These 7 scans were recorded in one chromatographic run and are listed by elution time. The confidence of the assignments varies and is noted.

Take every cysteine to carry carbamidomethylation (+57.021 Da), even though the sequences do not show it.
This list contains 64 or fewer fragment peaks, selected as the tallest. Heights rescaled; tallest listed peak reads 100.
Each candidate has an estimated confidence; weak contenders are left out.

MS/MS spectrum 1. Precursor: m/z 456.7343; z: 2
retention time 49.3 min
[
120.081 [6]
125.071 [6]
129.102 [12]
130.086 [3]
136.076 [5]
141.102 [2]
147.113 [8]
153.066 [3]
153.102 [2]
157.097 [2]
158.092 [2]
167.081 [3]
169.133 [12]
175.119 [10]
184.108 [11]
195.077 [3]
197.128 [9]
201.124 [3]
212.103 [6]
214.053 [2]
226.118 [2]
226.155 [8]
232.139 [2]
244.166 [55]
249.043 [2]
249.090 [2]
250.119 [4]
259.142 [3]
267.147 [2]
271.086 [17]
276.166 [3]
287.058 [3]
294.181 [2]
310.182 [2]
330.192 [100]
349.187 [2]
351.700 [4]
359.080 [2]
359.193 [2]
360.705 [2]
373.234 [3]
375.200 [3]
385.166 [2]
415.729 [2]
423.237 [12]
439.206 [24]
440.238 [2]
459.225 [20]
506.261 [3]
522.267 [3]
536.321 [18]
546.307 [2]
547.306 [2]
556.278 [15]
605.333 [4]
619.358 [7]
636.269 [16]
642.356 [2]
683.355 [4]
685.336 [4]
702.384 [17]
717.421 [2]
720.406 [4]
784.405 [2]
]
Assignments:
mz,ion
175.119,y1 +R
276.166,y2 +T
423.237,y3 +F
536.321,y4 +I
683.355,y5 +M[Oxidation]
784.405,y6 +T
158.092,y1-NH3
259.142,y2-NH3
619.358,y5-CH4SO
720.406,y6-CH4SO
212.103,b3-H2O
120.081,immonium F
What it could be:
  GATM[Oxidation]IFTR - strong
Modifications: oxidation on M4
Backbone bonds with an ion: 6 of 7
From protein: RNA helicase (rhlE, O05855)
Precursor neutral mass: 911.454 Da
Probably co-isolated: NPPVFDPK/2 at m/z 457.24, with y1 147.113, y2 244.166, y3 359.193, y4 506.261, y5 605.333, y6 702.384

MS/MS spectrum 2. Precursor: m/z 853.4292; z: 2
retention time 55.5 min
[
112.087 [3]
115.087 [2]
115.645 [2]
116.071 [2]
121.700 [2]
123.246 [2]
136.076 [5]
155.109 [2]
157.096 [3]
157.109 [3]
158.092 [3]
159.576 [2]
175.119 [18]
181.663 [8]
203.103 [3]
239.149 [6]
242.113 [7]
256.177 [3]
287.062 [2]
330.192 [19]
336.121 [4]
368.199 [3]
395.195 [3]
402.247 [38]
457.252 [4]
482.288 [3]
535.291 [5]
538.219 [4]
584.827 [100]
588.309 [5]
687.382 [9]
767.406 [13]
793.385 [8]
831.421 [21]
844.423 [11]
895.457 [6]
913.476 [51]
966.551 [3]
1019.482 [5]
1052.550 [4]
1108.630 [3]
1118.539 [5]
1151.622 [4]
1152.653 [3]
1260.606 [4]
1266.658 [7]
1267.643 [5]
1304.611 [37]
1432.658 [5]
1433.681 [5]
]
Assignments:
mz,ion
175.119,y1 +R
402.247,y3 +QV
588.309,y5 +AD
687.382,y6 +V
913.476,y8 +PE
535.291,y9++ +R
584.827,y10++ +V
203.103,b2 +TT
538.219,b5 +GYD
793.385,b7 +VR
1019.482,b9 +PE
1118.539,b10 +V
1304.611,b12 +AD
157.109,y1-H2O
158.092,y1-NH3
256.177,y2-H2O
895.457,y8-H2O
1052.550,y9-NH3
1151.622,y10-NH3
242.113,b3-H2O
844.423,prec-H2O++
336.121,internal GYD
112.087,immonium R-NH3
136.076,immonium Y
What it could be:
  TTGYDVRPEVADQVR - very strong
Modifications: none
Backbone bonds with an ion: 8 of 14
From protein: NAD(P) transhydrogenase subunit alpha part 1 (pntAa, P96832)
Precursor neutral mass: 1704.844 Da

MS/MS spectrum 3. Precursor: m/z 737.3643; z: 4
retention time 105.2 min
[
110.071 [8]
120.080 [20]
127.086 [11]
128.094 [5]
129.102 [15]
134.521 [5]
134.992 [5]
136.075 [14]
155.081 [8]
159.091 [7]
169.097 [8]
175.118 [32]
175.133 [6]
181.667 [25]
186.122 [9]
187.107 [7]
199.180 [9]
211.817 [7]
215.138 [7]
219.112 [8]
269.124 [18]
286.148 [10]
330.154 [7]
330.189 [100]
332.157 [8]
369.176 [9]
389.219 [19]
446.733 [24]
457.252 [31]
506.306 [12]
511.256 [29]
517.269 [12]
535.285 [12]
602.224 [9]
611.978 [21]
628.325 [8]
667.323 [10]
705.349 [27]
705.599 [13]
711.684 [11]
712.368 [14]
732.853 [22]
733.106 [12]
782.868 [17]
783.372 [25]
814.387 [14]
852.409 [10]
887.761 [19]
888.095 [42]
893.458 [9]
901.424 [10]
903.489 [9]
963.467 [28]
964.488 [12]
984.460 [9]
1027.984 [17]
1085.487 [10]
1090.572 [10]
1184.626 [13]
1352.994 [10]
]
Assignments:
mz,ion
175.118,y1 +R
506.306,y4 +IFA
389.219,y6++ +RD
446.733,y7++ +D
511.256,y8++ +E
782.868,y13++
611.978,y15+++ +LR
711.684,y18+++ +GLE
887.761,y24+++
286.148,b2 +ER
984.460,b10
963.467,b18++
1027.984,b19++ +E
1085.487,b20++ +D
814.387,b22+++ +RD
852.409,y14-NH3++
269.124,b2-NH3
219.112,b4-NH3++
732.853,prec-H2O++++
733.106,prec-NH3++++
169.097,internal PA
332.157,internal PFS
120.080,immonium F
783.372,y13++ M+1
888.095,y24+++ M+1
What it could be:
  ERPASSGEGLELRPFSPDEDRDIFAR - strong
Modifications: none
Backbone bonds with an ion: 10 of 25
From protein: GCN5-related N-acetyltransferase (Rv0730, I6XW38)
Precursor neutral mass: 2945.428 Da

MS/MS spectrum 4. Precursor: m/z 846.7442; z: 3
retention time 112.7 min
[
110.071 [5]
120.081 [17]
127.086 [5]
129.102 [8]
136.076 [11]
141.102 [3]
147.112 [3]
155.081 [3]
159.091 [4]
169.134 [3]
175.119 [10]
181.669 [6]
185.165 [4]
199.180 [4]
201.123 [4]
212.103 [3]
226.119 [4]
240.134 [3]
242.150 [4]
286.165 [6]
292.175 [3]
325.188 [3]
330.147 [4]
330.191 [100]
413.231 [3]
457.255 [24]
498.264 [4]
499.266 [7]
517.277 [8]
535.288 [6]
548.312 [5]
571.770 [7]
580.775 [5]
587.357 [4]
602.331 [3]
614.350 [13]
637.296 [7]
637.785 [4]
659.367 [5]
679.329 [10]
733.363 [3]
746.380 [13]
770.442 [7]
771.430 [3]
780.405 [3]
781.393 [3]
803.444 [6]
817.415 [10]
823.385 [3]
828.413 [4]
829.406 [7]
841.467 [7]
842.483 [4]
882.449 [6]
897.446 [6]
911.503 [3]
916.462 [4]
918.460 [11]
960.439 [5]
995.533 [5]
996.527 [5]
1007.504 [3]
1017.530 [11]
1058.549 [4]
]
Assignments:
mz,ion
175.119,y1 +R
602.331,y5
746.380,y7 +GS
817.415,y8 +A
918.460,y9 +T
1017.530,y10 +V
781.393,y15-NH3++
212.103,b2-CH4SO
159.091,immonium W
What it could be:
  QM[Oxidation]AVWEAAGVTMMVVTAGSAEQVR - weak
  QMAVWEAAGVTMM[Oxidation]VVTAGSAEQVR - very weak
  QMAVWEAAGVTM[Oxidation]MVVTAGSAEQVR - very weak
The site of the modification is ambiguous.
From protein: Putative coenzyme F420-dependent oxidoreductase Rv3520c (Rv3520c, O53565)
Precursor neutral mass: 2537.211 Da

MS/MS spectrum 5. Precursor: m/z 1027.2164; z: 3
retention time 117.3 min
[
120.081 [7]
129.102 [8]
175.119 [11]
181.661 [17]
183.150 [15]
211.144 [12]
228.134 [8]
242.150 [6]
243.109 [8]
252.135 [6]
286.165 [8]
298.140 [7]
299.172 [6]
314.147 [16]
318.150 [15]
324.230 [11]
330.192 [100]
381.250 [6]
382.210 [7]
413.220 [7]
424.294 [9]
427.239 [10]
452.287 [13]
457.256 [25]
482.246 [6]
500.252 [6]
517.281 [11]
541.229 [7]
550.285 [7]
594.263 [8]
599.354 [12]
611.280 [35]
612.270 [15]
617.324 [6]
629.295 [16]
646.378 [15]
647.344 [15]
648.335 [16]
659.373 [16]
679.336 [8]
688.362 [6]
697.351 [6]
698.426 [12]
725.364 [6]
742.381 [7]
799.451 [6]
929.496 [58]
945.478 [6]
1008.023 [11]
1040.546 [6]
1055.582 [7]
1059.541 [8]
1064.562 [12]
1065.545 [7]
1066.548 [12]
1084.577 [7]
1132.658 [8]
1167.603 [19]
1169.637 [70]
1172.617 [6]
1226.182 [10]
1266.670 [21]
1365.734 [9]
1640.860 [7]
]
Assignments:
mz,ion
646.378,y6
929.496,y9 +PAD
1066.548,y10 +H
1167.603,y11 +T
1266.670,y12 +V
1365.734,y13 +V
1640.860,y16 +TSS
1008.023,y20++
1064.562,y21++ +L
1169.637,y23++ +PI
1226.182,y24++ +I
629.295,b6
742.381,b7 +I
129.102,y1-H2O
1055.582,y21-H2O++
298.140,b3-H2O
541.229,b5-NH3
611.280,b6-H2O
612.270,b6-NH3
183.150,internal IP-CO
211.144,internal IP
228.134,internal VQ
242.150,internal LGA
243.109,internal QN
299.172,internal NAI
314.147,internal QNA
324.230,internal IPI
381.250,internal PILG
452.287,internal PILGA
599.354,internal PILGAF
120.081,immonium F
What it could be:
  ESVQNAIPILGAFVTSSVVTHPADGTVELK - strong
Modifications: none
Backbone bonds with an ion: 11 of 29
From protein: Uncharacterized protein Rv0479c (Rv0479c, P9WKV7)
Precursor neutral mass: 3078.627 Da

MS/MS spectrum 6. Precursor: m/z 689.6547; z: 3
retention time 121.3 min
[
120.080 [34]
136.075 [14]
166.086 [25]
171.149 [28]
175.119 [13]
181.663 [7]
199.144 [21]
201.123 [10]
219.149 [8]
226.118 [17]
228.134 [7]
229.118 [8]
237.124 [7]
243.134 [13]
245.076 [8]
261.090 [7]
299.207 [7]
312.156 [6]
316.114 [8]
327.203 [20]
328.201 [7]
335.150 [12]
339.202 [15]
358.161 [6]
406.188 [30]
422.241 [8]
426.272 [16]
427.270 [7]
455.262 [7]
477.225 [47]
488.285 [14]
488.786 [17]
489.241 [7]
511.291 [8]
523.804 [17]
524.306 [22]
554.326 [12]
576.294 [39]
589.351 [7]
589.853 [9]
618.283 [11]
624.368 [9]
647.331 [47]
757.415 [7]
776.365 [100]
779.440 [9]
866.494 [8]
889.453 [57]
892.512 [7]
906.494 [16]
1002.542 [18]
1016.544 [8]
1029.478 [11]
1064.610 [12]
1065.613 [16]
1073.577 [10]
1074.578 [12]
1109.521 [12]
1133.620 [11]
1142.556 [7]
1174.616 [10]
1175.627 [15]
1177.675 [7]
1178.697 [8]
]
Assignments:
mz,ion
166.086,y1 +F
237.124,y2 +A
229.118,b2 +EV
1029.478,b9
1142.556,b10 +I
201.123,a2
120.080,immonium F
What it could be:
  EVIETLDNDIMELDEAAF - strong
Modifications: none
Backbone bonds with an ion: 5 of 17
From protein: Broad-specificity linear acyl-CoA dehydrogenase FadE5 (fadE5, O53666)
Precursor neutral mass: 2065.942 Da

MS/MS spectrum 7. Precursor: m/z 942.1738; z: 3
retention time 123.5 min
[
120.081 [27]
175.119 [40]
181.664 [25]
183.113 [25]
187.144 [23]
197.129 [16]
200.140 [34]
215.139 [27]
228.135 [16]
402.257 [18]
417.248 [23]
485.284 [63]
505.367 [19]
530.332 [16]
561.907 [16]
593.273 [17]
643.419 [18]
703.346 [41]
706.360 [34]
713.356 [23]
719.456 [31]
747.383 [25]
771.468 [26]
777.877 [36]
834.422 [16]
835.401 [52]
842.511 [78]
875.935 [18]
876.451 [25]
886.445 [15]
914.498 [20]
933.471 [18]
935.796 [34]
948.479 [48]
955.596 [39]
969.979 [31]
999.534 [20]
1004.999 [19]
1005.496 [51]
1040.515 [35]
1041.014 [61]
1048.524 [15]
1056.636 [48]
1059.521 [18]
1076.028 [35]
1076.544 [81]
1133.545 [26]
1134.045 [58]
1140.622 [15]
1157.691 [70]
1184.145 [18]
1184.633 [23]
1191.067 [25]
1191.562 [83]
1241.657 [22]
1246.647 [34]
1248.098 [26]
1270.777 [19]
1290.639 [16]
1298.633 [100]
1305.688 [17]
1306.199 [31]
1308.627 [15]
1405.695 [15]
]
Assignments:
mz,ion
175.119,y1 +R
417.248,y3 +LE
530.332,y4 +L
643.419,y5 +L
771.468,y6 +Q
842.511,y7 +A
955.596,y8 +L
1056.636,y9 +T
1157.691,y10 +T
1270.777,y11 +I
1140.622,y21++
1184.145,y22++ +S
1241.657,y23++ +D
1305.688,y25++ +GA
215.139,b2 +LT
886.445,b10
999.534,b11 +L
713.356,b15++
777.877,b16++ +E
834.422,b17++ +I
197.129,b2-H2O
875.935,b18-H2O++
187.144,a2
1306.199,y25++ M+1
What it could be:
  LTGADSGAGRLPEAEEITTLAQLLLER - very strong
Modifications: none
Backbone bonds with an ion: 17 of 26
From protein: Coenzyme A biosynthesis bifunctional protein CoaBC (coaBC, P9WNZ1)
Precursor neutral mass: 2823.500 Da

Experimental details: Origin (species): Mycobacterium tuberculosis H37Rv. Cleavage enzyme: trypsin. Which instrument? Orbitrap Eclipse.